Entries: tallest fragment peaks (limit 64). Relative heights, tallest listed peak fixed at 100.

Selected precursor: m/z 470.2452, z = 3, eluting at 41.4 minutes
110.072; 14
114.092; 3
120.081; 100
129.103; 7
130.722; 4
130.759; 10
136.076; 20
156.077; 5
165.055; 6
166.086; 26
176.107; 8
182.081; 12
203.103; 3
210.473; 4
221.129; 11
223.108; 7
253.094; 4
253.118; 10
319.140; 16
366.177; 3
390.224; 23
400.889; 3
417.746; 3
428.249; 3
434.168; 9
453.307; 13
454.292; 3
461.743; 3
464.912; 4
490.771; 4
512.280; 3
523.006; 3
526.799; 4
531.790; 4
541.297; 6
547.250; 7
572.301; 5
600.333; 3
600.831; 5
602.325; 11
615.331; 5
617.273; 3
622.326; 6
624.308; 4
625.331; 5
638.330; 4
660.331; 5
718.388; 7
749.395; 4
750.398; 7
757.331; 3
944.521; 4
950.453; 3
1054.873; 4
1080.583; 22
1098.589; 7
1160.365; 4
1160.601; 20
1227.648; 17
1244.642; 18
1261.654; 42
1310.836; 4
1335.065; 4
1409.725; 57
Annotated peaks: y1 182.08, y2 319.14, y3 434.17, y4 547.25, y5 660.33, y9 1160.60, y10 1261.65, b6 749.40, b10 1227.65, y10-H2O++ 622.33, a2 221.13, int(DH) 253.09, int(IDH) 366.18, imm H 110.07, imm F 120.08, imm Y 136.08
Hits: {"FTERSKLIDHY": "confident"}
Formula: C64H97N17O19; Mass error: -0.6 ppm; Explained intensity: 45%; Cleavages seen: 7 of 10; Measured neutral mass: 1407.714 Da; Stretches of unproven order: E3-K6

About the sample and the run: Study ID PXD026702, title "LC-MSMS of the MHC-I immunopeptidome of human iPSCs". The biological material was derived from Homo sapiens. The peptides went into the measurement without being digested by a protease. Measured on Q Exactive HF.